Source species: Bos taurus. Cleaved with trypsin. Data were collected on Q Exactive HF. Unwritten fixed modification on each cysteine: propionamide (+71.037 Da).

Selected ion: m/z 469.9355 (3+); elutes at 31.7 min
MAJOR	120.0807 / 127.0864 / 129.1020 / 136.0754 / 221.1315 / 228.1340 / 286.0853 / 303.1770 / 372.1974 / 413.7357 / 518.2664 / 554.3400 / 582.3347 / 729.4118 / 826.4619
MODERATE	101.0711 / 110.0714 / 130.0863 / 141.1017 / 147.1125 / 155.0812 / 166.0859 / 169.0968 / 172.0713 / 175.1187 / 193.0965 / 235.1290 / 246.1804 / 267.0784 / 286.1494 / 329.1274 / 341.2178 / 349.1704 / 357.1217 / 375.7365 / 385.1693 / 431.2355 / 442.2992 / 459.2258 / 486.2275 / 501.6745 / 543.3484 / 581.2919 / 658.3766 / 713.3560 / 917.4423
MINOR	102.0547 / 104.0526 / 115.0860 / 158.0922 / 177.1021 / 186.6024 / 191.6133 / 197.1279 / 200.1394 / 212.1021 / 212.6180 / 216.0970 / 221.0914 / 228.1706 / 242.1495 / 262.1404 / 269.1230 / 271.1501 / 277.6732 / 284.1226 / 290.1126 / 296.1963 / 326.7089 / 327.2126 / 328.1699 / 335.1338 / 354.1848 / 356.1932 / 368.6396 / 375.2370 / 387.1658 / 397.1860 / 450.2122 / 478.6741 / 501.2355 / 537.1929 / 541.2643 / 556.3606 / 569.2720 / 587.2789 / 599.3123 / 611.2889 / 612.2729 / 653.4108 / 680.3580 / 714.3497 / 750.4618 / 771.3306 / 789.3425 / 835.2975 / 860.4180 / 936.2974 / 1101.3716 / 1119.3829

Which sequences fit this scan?
NRTPLPADTPVVK - 0.99

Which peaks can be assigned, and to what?
* 129.1020 = y1-H2O
* 130.0863 = y1-NH3
* 147.1125 = y1
* 186.6024 = b3 2+
* 228.1706 = y2-H2O
* 235.1290 = b4 2+
* 246.1804 = y2
* 271.1501 = b2
* 284.1226 = int(PAD)
* 296.1963 = int(PVV)
* 354.1848 = b3-H2O
* 372.1974 = b3
* 385.1693 = int(PADT)
* 413.7357 = y8 2+
* 442.2992 = y4
* 543.3484 = y5
* 554.3400 = a5
* 581.2919 = int(PADTPV)
* 582.3347 = b5
* 658.3766 = y6
* 729.4118 = y7
* 826.4619 = y8